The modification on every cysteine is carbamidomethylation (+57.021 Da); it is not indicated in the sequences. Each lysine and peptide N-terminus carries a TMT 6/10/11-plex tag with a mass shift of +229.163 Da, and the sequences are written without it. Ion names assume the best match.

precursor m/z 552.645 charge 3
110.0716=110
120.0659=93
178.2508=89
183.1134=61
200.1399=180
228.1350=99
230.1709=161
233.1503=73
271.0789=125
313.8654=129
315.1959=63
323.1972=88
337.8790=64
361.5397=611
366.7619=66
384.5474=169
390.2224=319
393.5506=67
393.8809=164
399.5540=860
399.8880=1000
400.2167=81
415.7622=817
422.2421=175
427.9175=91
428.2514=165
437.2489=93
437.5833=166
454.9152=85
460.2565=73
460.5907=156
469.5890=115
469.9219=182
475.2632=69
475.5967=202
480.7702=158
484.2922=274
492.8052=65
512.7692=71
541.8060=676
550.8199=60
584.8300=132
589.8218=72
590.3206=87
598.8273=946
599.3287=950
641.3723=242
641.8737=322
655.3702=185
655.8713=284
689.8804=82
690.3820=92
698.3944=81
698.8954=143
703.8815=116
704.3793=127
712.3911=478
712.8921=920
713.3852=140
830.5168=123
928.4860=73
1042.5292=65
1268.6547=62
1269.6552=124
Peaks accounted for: 110.0716 [imm H]; 120.0659 [y(1)]; 230.1709 [cleaved tag]; 233.1503 [y(2)]; 415.7622 [b(3)++]; 484.2922 [b(4)++]; 541.8060 [b(5)++]; 589.8218 [b(6)-H2O++]; 590.3206 [b(6)-H2O++ isotope]; 598.8273 [b(6)++]; 599.3287 [b(6)++ isotope]; 655.3702 [b(7)++]; 655.8713 [b(7)++ isotope]; 703.8815 [b(8)-NH3++]; 704.3793 [b(8)-NH3++ isotope]; 712.3911 [b(8)++]; 830.5168 [b(3)]
Top candidate: QKDHDNLNIT
Confidence: confident, 99%
Competing matches: none close
Modified residues: only the fixed ones | Chemical formula: C65[13C]8H120N18[15N]2O23 | Calculated mass: 1654.9044 Da | Backbone bonds with an ion: 7 of 9 | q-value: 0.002 | Protein: Peptidoglycan-binding LysM (Dhaf_2242, B8FSR2) | Species: Desulfitobacterium hafniense | Observed mass: 1654.913 Da | Termini: one end was not made by the enzyme

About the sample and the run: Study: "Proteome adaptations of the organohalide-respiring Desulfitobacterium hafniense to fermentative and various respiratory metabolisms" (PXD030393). Sample source (organism): Desulfitobacterium hafniense DCB-2. Desulfitobacterium hafniense strain DCB-2 was grown in six conditions (pyruvate fermentation and five respiratory combinations of electron donors: pyruvate, lactate, H2; and acceptors: fumarate, the organohalide 3-chloro-4-hydroxyphenylacetate) to identify proteins linked to each energy metabolism. Triplicate cultures (18 samples) were split over two TMT10plex sets with a pooled bridge channel, each set fractionated into 12 OFF-Gel fractions. Recorded for this sample: strain: DCB-2; material: cells; extract: OFF-Gel peptide fraction; fraction: 04. For digestion, trypsin was used. The fragmentation method was HCD, and the measurements were made on Orbitrap Fusion Lumos.